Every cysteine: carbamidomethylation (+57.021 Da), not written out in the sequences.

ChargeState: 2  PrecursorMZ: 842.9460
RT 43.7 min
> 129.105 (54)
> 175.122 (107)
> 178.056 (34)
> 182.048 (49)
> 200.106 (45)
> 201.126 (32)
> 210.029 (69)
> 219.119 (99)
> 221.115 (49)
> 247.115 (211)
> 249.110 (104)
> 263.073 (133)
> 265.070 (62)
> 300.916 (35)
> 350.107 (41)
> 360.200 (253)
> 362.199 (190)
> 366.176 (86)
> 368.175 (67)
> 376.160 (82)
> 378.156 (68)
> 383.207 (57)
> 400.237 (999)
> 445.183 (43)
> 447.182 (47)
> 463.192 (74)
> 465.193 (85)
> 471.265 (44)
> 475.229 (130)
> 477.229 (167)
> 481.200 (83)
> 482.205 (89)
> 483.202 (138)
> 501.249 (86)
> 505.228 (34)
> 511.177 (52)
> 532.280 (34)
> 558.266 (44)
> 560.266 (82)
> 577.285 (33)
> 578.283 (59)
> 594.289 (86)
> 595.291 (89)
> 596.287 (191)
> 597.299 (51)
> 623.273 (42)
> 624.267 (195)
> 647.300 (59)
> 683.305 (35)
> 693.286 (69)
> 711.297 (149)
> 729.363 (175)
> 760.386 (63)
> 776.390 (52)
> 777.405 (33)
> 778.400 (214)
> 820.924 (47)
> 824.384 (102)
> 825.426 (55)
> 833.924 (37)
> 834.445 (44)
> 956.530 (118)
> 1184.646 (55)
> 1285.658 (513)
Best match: TRQDIDALGSLDPQR
Confidence: 0.90
Next best: -
PTMs: none; Molecular formula: C69H117N23O26; Monoisotopic mass: 1683.8540 Da; Error: +13.9 ppm; Observed mass: 1683.877 Da; Stretches of unproven order: T1-D4, I5-D6, A7-D12, P13-Q14
Fragment annotation: y_3 at 400.237, b_12 at 1285.658, b_6 at 729.363, y_9 at 956.530, y_1 at 175.122, b_4 at 501.249, y_3-NH3 at 383.207, y_11 at 1184.646

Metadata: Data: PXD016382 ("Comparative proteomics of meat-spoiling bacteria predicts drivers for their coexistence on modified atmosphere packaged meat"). Protease used: trypsin. Instrument: Q Exactive HF-X (fragmentation by HCD).